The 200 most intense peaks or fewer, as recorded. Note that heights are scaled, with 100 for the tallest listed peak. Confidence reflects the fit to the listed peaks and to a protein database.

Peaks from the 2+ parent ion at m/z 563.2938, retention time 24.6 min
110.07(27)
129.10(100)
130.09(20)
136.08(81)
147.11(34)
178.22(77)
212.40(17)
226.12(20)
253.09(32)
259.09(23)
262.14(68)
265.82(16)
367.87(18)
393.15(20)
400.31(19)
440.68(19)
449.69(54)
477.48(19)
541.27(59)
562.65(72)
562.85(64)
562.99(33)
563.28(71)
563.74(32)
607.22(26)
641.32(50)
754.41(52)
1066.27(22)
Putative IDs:
#1 EEIIEDLHK: 99%
Mods: none
Monoisotopic mass: 1124.5714 Da
Mass error: +1.5 ppm
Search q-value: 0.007
From protein: Isocitrate dehydrogenase [NADP] (MSMEG_1654, A0QSZ3)
Taxon: Mycolicibacterium smegmatis
Observed mass: 1124.573 Da
Order taken from the database: E5-H8
Peaks accounted for:
| m/z | ion |
|---|---|
| 110.07 | immonium H |
| 129.10 | y1-H2O |
| 130.09 | y1-NH3 |
| 147.11 | y1 |
| 259.09 | b2 |
| 641.32 | y5 |
| 754.41 | y6 |

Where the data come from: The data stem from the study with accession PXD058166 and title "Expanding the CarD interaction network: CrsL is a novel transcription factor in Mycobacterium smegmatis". The sample was sourced from Mycolicibacterium smegmatis. The sample: material: cells; genotype: wild type (untagged); time: stationary phase (24 h); medium: Middlebrook 7H9 with 0.2% glycerol and 0.05% Tween 80; extract: anti-FLAG immunoprecipitation eluate. The digesting enzyme was trypsin. Acquired on Orbitrap Fusion Lumos with HCD.